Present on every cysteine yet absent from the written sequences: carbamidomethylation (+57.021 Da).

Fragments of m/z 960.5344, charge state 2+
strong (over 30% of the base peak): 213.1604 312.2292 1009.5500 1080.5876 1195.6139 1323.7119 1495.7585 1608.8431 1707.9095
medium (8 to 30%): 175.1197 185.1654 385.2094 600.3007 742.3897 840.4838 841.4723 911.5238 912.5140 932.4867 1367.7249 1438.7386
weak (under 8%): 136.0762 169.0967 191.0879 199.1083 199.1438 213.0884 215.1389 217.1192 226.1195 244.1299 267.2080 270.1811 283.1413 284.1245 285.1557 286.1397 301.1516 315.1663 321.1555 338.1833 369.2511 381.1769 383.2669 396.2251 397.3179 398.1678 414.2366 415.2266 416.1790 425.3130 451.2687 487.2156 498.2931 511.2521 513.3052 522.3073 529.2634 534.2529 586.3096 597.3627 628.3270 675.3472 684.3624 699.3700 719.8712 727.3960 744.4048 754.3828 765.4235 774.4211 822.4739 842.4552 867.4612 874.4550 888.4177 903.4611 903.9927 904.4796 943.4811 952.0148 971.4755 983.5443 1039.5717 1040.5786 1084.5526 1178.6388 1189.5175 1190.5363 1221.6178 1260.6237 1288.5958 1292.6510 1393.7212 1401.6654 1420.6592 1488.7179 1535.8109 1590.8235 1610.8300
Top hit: IVVLGDKDAPAVGYAIYR (confidence 99%)
Formula: C89H142N22O25
Precursor mass error: +1.4 ppm
Explained intensity: 76%
Bond coverage: 14 of 17
From protein: Enhanced intracellular survival protein (eis1, A0ABY3YVV7)
Protein's organism: Streptomyces rimosus
Neutral mass: 1919.054 Da
Order not shown by the fragments: P10-V12, G13-Y14
Explained peaks: 136.0762 = immonium Y; 169.0967 = AP internal; 175.1197 = y1; 185.1654 = a2; 199.1438 = VV internal; 213.1604 = b2; 244.1299 = DK internal; 270.1811 = VLG internal; 284.1245 = DAP internal; 286.1397 = LGD internal; 301.1516 = GDK internal; 312.2292 = b3; 315.1663 = KDA internal; 321.1555 = y2-NH3; 338.1833 = y2; 369.2511 = VVLG internal; 385.2094 = VLGD internal; 397.3179 = a4; 414.2366 = LGDK internal; 416.1790 = GDKD internal; 425.3130 = b4; 451.2687 = y3; 522.3073 = y4; 597.3627 = b6; 719.8712 = y13(2+); 742.3897 = y6; 822.4739 = b8-H2O; 840.4838 = b8; 903.9927 = y17(2+); 911.5238 = b9; 952.0148 = parent-NH3(2+); 1009.5500 = y9; 1080.5876 = y10; 1195.6139 = y11; 1323.7119 = y12; 1438.7386 = y13; 1495.7585 = y14; 1590.8235 = y15-H2O; 1608.8431 = y15; 1707.9095 = y16

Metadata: Material from Streptomyces rimosus subsp. rimosus was analysed. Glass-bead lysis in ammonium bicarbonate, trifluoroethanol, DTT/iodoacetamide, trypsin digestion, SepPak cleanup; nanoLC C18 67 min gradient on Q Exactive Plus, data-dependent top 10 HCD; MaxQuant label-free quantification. Sample conditions: material: cells. The digest was prepared with trypsin. Fragments with a clear isotope pattern were recalculated as singly charged ions.